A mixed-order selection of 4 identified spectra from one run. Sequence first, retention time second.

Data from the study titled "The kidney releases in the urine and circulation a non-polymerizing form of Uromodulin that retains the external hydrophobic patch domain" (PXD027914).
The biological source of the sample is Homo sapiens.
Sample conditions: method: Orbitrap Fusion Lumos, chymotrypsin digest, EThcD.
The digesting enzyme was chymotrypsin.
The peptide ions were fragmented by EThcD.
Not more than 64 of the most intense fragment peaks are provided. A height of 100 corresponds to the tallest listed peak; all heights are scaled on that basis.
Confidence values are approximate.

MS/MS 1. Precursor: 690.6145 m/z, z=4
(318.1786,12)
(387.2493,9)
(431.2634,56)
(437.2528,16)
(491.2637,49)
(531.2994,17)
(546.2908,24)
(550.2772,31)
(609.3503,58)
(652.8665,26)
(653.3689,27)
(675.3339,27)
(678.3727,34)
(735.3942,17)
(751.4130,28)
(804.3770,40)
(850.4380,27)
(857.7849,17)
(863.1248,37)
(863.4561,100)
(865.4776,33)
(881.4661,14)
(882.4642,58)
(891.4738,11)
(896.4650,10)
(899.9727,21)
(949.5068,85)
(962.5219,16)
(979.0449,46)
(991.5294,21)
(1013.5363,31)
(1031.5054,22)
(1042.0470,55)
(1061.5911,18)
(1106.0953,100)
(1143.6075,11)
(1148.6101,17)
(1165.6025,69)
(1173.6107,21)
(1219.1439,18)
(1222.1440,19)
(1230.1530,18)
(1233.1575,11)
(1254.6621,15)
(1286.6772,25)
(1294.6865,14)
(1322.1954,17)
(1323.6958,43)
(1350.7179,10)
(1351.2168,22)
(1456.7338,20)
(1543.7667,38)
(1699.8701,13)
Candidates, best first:
- TAQLDEELGGTPVQSRVVQGKEPAHL	secure
Fragment ions: c3 at 318.1786, c4 at 431.2634, y4 at 437.2528, z10++ at 531.2994, c5 at 546.2908, z5 at 550.2772, z11++ at 609.3503, z12++ at 652.8665, z12++ iso1 at 653.3689, c6 at 675.3339, z6 at 678.3727, z7 at 735.3942, y7 at 751.4130, c7 at 804.3770, c16++ at 850.4380, z24+++ at 857.7849, y24+++ at 863.1248, z8 at 863.4561, z16++ at 865.4776, z25+++ at 881.4661, c25+++ at 882.4642, c17++ at 899.9727, c18++ at 949.5068, z9 at 962.5219, z19++ at 979.0449, c19++ at 1013.5363, c10 at 1031.5054, c20++ at 1042.0470, z10 at 1061.5911, c21++ at 1106.0953, z22++ at 1165.6025, y22++ at 1173.6107, c23++ at 1219.1439, z23++ at 1222.1440, y23++ at 1230.1530, c24++ at 1254.6621, c14 at 1456.7338, c15 at 1543.7667, c16 at 1699.8701
tR = 65.9 min

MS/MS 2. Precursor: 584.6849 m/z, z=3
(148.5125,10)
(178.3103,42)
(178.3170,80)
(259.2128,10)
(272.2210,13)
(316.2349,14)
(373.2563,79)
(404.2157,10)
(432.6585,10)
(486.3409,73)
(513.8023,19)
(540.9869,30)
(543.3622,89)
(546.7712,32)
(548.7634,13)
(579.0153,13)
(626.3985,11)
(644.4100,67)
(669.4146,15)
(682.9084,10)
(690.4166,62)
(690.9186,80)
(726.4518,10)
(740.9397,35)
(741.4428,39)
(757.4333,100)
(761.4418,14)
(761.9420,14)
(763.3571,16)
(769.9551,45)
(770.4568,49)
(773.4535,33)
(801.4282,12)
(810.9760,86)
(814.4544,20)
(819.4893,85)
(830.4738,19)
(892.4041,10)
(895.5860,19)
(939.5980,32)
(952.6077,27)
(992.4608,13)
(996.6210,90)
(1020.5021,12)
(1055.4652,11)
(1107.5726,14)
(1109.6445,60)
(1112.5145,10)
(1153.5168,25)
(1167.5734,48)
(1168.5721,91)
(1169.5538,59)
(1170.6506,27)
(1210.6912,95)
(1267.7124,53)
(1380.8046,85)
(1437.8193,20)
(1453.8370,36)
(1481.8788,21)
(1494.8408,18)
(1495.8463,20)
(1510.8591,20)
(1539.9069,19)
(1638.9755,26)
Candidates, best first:
- KIGGIGTVPVGRVETGVL	secure
Fragment ions: c2 at 259.2128, c3 at 316.2349, c4 at 373.2563, c5 at 486.3409, y10++ at 513.8023, c6 at 543.3622, c13++ at 626.3985, c7 at 644.4100, c14++ at 690.9186, b8 at 726.4518, c15++ at 741.4428, z7 at 757.4333, b16++ at 761.4418, b16++ iso1 at 761.9420, c16++ at 769.9551, c16++ iso1 at 770.4568, y7 at 773.4535, b17++ at 810.9760, z8 at 814.4544, c17++ at 819.4893, y8 at 830.4738, c10 at 939.5980, c11 at 996.6210, z11 at 1109.6445, z12 at 1210.6912, z13 at 1267.7124, z15 at 1437.8193, y15 at 1453.8370, c15 at 1481.8788, z16 at 1494.8408, z16+H at 1495.8463, y16 at 1510.8591
tR = 80.2 min

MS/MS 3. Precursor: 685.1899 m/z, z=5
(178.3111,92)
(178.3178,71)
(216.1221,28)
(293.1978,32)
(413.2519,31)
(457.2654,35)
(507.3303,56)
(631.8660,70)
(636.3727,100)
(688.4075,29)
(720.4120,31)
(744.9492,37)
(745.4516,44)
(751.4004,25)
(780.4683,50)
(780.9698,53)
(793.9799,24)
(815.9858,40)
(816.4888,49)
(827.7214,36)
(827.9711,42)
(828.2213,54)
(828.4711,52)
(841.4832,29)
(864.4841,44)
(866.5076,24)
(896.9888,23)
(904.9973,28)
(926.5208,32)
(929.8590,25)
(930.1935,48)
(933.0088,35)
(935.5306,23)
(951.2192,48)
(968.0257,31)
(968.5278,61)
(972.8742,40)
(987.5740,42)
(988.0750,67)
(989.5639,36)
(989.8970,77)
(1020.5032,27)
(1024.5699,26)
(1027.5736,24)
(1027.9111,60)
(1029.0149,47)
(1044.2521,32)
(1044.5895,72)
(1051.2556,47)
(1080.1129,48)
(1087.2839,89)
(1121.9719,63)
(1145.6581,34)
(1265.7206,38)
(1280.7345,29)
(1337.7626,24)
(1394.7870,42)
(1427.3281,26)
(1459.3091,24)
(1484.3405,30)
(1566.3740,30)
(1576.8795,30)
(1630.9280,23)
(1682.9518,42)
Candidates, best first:
- FKTIEDLRNKIIAATIENAQPILQIDNARL	secure
Fragment ions: c2 at 293.1978, z4 at 457.2654, c4 at 507.3303, c10++ at 631.8660, c5 at 636.3727, c11++ at 688.4075, c19+++ at 720.4120, c12++ at 744.9492, c12++ iso1 at 745.4516, c6 at 751.4004, c13++ at 780.4683, c13++ iso1 at 780.9698, c14++ at 815.9858, c14++ iso1 at 816.4888, c7 at 864.4841, c15++ at 866.5076, z16++ at 896.9888, y16++ at 904.9973, z8 at 926.5208, z25+++ at 929.8590, z25+++ iso1 at 930.1935, c25+++ at 951.2192, z18++ at 968.0257, z18++ iso1 at 968.5278, z26+++ at 972.8742, c17++ at 987.5740, c17++ iso1 at 988.0750, c26+++ at 989.5639, c26+++ iso1 at 989.8970, z19++ at 1024.5699, c27+++ at 1027.5736, c27+++ iso1 at 1027.9111, z28+++ at 1044.2521, c18++ at 1044.5895, c28+++ at 1051.2556, c19++ at 1080.1129, z11+H at 1265.7206, y11 at 1280.7345
tR = 159.1 min

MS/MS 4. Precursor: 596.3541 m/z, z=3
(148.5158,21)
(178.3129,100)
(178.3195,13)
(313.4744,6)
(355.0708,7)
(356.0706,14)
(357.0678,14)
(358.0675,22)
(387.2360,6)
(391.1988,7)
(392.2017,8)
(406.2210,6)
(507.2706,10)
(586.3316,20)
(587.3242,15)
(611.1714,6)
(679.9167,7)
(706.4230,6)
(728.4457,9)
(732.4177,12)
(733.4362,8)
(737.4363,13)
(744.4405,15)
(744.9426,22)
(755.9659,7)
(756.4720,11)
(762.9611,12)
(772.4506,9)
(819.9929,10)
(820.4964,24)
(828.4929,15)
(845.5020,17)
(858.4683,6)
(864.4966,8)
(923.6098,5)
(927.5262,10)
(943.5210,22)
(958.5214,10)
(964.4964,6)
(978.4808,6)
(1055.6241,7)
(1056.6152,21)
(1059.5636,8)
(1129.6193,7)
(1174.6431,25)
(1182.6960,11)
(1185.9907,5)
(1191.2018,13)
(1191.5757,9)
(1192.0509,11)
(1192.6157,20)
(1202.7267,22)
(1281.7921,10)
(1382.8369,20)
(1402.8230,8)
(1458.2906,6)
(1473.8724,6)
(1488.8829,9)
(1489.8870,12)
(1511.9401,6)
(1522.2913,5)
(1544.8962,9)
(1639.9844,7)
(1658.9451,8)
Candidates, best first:
- LGGAAAQEVIKIITKQF	secure
Fragment ions: c5 at 387.2360, z3 at 406.2210, z4 at 507.2706, c7 at 586.3316, z6 at 733.4362, y13++ at 744.9426, c15++ at 755.9659, c15++ iso1 at 756.4720, z14++ at 772.4506, c16++ at 819.9929, c10 at 927.5262, c11 at 1055.6241, z10 at 1202.7267, c13 at 1281.7921, c14 at 1382.8369, z12+H at 1402.8230, z13+H at 1473.8724, y13 at 1488.8829, y13 iso1 at 1489.8870, z14+H at 1544.8962, z16+H at 1658.9451
tR = 139.0 min